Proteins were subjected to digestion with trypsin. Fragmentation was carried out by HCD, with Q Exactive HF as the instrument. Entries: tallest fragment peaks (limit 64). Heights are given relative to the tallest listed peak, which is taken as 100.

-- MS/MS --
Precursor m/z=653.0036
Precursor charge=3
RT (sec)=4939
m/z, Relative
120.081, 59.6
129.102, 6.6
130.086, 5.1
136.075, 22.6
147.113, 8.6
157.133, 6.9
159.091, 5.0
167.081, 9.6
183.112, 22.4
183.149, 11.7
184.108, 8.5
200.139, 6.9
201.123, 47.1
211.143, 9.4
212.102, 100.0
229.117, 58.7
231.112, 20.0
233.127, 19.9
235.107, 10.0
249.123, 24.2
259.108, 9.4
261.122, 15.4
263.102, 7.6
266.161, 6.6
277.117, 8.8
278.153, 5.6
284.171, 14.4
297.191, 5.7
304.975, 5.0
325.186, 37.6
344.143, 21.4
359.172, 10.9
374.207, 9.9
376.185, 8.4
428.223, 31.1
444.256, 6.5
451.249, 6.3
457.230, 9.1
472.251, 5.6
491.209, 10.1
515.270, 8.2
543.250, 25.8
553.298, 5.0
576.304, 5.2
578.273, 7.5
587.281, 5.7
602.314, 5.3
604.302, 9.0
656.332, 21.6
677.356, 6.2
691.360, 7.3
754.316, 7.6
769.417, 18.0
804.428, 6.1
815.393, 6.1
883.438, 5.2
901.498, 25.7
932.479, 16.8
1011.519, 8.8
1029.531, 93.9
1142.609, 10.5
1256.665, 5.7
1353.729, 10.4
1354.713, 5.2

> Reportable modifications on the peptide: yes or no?
No, none to report.

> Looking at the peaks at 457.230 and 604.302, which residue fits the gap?
The spacing of 147.072 matches phenylalanine (F), whose residue mass is 147.068.

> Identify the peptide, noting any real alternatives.
LDLDFPNLPYLIDGSHK (prob. 0.99)

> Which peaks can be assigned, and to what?
- 120.081: F immonium
- 129.102: y1-H2O
- 130.086: y1-NH3
- 136.075: Y immonium
- 147.113: y1
- 183.149: int. LP-CO
- 184.108: int. PN-CO
- 201.123: a2
- 211.143: int. LP
- 212.102: int. PN
- 229.117: b2
- 233.127: int. PY-CO
- 235.107: int. DF-CO
- 261.122: int. PY
- 263.102: int. DF
- 266.161: y2-H2O
- 284.171: y2
- 325.186: int. PNL
- 344.143: int. DLD
- 359.172: int. FPN
- 374.207: int. LPY
- 376.185: int. LDF
- 428.223: y4
- 457.230: b4
- 472.251: int. FPNL
- 491.209: int. DLDF
- 515.270: y9²⁺
- 543.250: y5
- 576.304: a5
- 602.314: int. PYLID
- 604.302: b5
- 656.332: y6
- 677.356: y12²⁺
- 769.417: y7
- 815.393: b7
- 932.479: y8
- 1011.519: y9-H2O
- 1029.531: y9
- 1142.609: y10
- 1256.665: y11

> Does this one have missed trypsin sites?
There are none.

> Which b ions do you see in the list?
b2, b4, b5 and b7.

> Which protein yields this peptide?
Glutathione S-transferase Mu 6 (Gstm6, O35660), residues 53 to 69.